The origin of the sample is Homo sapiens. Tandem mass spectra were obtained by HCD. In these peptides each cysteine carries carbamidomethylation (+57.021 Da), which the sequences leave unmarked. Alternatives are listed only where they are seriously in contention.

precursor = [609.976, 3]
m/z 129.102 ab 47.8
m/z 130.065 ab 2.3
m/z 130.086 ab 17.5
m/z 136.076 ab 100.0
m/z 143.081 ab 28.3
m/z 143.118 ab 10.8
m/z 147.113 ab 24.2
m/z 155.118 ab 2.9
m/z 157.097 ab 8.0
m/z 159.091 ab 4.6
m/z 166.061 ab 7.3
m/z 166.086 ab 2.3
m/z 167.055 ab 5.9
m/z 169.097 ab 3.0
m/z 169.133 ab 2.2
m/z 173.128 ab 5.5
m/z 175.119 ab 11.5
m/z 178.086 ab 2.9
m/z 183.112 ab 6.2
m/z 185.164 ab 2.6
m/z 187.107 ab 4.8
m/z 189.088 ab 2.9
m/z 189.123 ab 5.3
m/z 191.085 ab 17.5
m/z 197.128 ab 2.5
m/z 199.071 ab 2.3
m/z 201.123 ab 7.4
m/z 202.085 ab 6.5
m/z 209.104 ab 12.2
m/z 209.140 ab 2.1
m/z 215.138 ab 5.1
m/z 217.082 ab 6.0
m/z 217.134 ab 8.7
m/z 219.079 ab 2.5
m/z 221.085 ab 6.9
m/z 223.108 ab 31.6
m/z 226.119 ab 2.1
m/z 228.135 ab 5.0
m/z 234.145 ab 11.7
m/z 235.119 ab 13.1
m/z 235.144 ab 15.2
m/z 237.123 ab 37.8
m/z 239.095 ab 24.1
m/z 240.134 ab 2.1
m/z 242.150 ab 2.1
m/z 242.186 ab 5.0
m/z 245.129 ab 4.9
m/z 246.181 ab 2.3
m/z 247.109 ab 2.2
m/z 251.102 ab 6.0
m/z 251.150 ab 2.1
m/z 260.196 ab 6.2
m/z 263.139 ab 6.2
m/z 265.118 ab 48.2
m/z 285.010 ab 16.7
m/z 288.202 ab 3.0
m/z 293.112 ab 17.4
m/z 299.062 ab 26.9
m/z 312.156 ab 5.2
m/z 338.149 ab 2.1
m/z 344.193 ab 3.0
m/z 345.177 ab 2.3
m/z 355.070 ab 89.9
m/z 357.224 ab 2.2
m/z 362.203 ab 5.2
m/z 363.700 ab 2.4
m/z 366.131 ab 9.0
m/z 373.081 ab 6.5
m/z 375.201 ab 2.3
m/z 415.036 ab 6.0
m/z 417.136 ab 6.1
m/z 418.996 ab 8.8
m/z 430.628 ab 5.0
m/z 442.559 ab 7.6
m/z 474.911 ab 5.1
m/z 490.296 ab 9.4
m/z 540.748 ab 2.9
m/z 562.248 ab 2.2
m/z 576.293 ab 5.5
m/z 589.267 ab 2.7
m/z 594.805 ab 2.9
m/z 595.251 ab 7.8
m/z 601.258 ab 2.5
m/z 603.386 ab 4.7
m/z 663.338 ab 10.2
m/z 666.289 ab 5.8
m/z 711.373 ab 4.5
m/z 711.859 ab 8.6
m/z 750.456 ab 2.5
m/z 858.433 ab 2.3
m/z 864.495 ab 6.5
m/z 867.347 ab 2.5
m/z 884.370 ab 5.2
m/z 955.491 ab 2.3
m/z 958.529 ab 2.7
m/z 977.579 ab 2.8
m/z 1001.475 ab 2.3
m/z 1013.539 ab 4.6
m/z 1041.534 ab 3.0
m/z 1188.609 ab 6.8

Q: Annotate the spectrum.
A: y1 +K = 147.11; y2 +S = 234.15; y3 +Q = 362.20; y4 +K = 490.30; y5 +I = 603.39; y6 +F = 750.46; y7 +N = 864.50; y8 +L = 977.58; y12++ = 711.86; y12+++ = 474.91; b2 +YE = 293.11; y1-H2O = 129.10; y1-NH3 = 130.09; y3-H2O = 344.19; y3-NH3 = 345.18; a2 = 265.12; internal LNF = 375.20; Y immonium = 136.08

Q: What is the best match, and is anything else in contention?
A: YELSENDLNFIKQSK
Match confidence: near certain, 99%